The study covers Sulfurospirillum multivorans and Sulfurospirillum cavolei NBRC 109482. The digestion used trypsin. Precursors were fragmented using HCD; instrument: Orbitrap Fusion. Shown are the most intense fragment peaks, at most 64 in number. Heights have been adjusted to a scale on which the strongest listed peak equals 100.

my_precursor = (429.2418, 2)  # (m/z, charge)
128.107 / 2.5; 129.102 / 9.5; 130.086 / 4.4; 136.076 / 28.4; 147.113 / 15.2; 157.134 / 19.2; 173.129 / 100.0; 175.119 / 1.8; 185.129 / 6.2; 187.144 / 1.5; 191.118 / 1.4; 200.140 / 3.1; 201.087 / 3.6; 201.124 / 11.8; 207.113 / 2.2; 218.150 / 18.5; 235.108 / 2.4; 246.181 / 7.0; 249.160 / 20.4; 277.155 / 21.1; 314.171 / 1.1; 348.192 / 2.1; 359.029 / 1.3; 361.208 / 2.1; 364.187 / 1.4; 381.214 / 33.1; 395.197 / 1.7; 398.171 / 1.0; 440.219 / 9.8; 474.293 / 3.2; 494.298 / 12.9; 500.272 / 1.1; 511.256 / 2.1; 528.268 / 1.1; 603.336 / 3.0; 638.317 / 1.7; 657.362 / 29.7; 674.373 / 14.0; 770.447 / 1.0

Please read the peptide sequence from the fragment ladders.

The precursor sits at m/z 429.2418 with charge 2+, so the neutral mass is 856.469 Da.

Start at 19.018 (water plus a proton) and follow the y series from the C-terminus:
y1 147.113: +128.095 = K
y2 218.150: +71.037 = A
y3 381.214: +163.064 = Y
y4 494.298: +113.084 = L/I
y5 657.362: +163.064 = Y
y6 770.447: +113.085 = L/I
From the end of the y ladder to the whole peptide (MH+): 87.03 = S

Take a proton (1.007) as the start and read the b series from the N-terminus:
b2 201.124: +200.117 = possibly L/I + S, or T + V
b3 364.187: +163.063 = Y

It matches SLYIYAK, which is 856.469 Da by calculation. The mass differences alone cannot distinguish L from I.

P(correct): 99%
What each peak is: 147.113 (y1+), 218.150 (y2+), 381.214 (y3+), 494.298 (y4+), 657.362 (y5+), 770.447 (y6+), 201.124 (b2+), 364.187 (b3+), 129.102 (y1-H2O+), 130.086 (y1-NH3+), 200.140 (y2-H2O+), 173.129 (a2+), 207.113 (int YA-CO), 235.108 (int YA), 249.160 (int LY-CO), 277.155 (int LY), 348.192 (int IYA), 440.219 (int YIY), 511.256 (int YIYA), 136.076 (immonium Y)
Probable co-eluting peptide: ALAELDVK (2+, m/z 429.75): 185.129 (b2+), 246.181 (y2+), 361.208 (y3+), 474.293 (y4+), 603.336 (y5+), 674.373 (y6+)